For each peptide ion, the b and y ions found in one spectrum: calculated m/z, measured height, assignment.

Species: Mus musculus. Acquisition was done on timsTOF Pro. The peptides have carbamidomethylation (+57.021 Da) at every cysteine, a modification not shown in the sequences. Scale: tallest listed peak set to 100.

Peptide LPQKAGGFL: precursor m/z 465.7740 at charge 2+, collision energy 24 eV
817.457 = 78.5 y8
799.446 = 54.3 b8
720.404 = 100.0 y7
652.378 = 38.8 b7
595.356 = 9.5 b6
592.345 = 34.5 y6
467.298 = 8.6 b4
464.250 = 53.5 y5

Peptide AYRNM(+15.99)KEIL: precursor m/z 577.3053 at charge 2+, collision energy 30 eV
919.503 = 58.6 y7
909.425 = 16.4 b7
780.382 = 44.8 b6
652.287 = 100.0 b5
505.252 = 16.4 b4
502.324 = 27.6 y4
391.209 = 44.0 b3
374.229 = 37.9 y3

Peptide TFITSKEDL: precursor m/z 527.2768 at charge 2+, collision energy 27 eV
952.499 = 40.9 y8
922.452 = 16.7 b8
807.425 = 19.7 b7
805.430 = 100.0 y7
692.346 = 49.0 y6
591.298 = 37.9 y5
504.266 = 56.1 y4
463.255 = 23.7 b4
362.207 = 24.2 b3